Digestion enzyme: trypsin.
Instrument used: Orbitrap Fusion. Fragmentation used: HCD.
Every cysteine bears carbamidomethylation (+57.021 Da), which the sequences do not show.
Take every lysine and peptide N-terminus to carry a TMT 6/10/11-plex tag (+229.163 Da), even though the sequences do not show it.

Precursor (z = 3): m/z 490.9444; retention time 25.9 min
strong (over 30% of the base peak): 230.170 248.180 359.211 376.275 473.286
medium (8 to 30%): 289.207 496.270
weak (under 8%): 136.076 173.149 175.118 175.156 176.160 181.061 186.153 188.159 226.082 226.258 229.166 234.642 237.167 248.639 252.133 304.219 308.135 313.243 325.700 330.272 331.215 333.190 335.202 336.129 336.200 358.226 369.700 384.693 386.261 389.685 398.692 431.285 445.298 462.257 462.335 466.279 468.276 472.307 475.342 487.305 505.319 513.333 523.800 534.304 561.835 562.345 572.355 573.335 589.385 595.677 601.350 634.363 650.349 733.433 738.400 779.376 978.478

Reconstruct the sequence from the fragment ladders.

The precursor, m/z 490.9444 with charge state 3+, has neutral mass 1469.811 Da.

y series, read from the C-terminus, starting from water plus a proton (19.018):
y1 376.275: +357.257 = K(+229.16)
y2 505.319: +129.044 = E
y3 634.363: +129.044 = E
y4 733.433: +99.070 = V
Spacing between the final y ion and MH+: 737.39 = unidentified residues

Here is the b series, read from the N-terminus and starting from a proton (1.007):
b1 359.211: +358.204 = E with the terminal +229.16
b2 496.270: +137.059 = H
b4 738.400: +242.130 = possibly E + L/I (order not shown)

Together the steps give EH{242.130}VEEK, with each open stretch written as its mass.

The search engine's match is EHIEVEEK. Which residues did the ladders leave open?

242.130: IE, 242.127 by calculation
Peptide mass: 1469.813 Da (calculated).

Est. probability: 99%
Marked peaks:
376.275	y1+
505.319	y2+
634.363	y3+
733.433	y4+
359.211	b1+
496.270	b2+
248.639	b2++
738.400	b4+
369.700	b4++
487.305	y2-H2O+
331.215	a1+
468.276	a2+
230.170	intact tag